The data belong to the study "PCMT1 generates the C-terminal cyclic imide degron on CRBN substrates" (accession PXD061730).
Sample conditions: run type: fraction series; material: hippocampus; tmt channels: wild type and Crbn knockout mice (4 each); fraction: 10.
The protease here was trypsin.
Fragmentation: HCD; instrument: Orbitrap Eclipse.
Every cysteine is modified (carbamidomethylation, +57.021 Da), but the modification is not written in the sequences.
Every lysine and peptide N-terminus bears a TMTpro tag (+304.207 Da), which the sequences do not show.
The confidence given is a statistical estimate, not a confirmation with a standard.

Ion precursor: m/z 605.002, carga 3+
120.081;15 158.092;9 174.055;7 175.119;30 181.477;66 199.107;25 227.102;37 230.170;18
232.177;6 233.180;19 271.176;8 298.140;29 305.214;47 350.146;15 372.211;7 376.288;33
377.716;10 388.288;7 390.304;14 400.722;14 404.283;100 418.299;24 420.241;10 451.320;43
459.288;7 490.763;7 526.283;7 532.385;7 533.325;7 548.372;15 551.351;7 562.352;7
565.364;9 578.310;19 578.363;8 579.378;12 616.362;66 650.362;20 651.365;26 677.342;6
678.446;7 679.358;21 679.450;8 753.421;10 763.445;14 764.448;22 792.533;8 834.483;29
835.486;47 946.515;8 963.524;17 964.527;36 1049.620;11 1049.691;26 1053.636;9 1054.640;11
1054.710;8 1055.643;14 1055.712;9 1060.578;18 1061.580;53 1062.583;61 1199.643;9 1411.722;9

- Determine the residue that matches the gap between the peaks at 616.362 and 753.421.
  gap=137.059; residue=histidine (H); residue mass=137.059

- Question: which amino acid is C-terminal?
  R, that is, arginine.

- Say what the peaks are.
  b(1): 404.283
b(3): 616.362
cleaved tag: 305.214
a(1): 376.288
y(1): 175.119
y(7): 834.483
internal PEA: 298.140
y(5): 650.362
y(9): 1060.578
y(8): 963.524
imm(F): 120.081
internal PDH: 350.146
y(6): 763.445
b(4): 753.421
y(1)-NH3: 158.092
y(2)-NH3: 271.176

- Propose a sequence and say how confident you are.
  VPDHPEALSFQIR (prob. 99%)

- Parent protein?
  Phosphatidylinositol 3,4,5-trisphosphate-dependent Rac exchanger 1 protein (Prex1, Q69ZK0, Mus musculus), residues 707 to 719.

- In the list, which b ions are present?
  b1, b3 and b4.

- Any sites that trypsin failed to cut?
  None were missed.

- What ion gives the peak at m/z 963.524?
  The peak at m/z 963.524 is y(8): the last 8 residues (EALSFQIR), charge 1+.